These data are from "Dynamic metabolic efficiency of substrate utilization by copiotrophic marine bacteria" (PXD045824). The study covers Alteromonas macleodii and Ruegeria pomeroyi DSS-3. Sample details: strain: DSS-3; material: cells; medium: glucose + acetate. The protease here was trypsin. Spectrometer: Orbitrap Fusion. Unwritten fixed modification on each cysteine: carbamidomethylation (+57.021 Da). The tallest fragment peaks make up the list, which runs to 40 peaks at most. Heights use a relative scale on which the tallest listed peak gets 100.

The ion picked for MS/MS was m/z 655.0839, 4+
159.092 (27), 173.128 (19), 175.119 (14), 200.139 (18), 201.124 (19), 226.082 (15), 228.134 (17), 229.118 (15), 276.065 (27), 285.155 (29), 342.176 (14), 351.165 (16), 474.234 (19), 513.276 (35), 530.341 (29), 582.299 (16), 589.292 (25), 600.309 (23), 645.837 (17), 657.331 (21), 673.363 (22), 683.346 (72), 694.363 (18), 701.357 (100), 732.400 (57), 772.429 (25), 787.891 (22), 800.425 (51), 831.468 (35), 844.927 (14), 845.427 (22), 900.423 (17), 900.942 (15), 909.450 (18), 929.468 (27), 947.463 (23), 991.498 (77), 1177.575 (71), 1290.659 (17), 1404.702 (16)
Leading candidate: IRQDSTVENGLNLWCVSDNLRK, probability 99%
Modified residues: only the fixed ones
Elemental formula: C110H181N35O37S
Error: -0.5 ppm
Matched intensity: 83%
Cleavages seen: 12 of 21
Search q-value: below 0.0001
Source protein: Aspartate-semialdehyde dehydrogenase (asd, Q5LM52)
Position in protein: 298-319
Identified fragments:
mz,ion
159.092,imm W
173.128,internal-TV-CO
200.139,y3-NH3++
201.124,internal-TV
228.134,internal-LN
229.118,internal-VE
285.155,internal-NGL
342.176,b6-H2O++
513.276,b4
530.341,y4
582.299,b5-H2O
589.292,y9++
600.309,b5
645.837,y10++
673.363,a6
683.346,b6-H2O
701.357,b6
732.400,y6
772.429,a7
800.425,b7
831.468,y7
844.927,y14++
845.427,y14++ isotope
900.942,y15-NH3++
909.450,y15++
929.468,b8
991.498,y8
1177.575,y9
1290.659,y10
1404.702,y11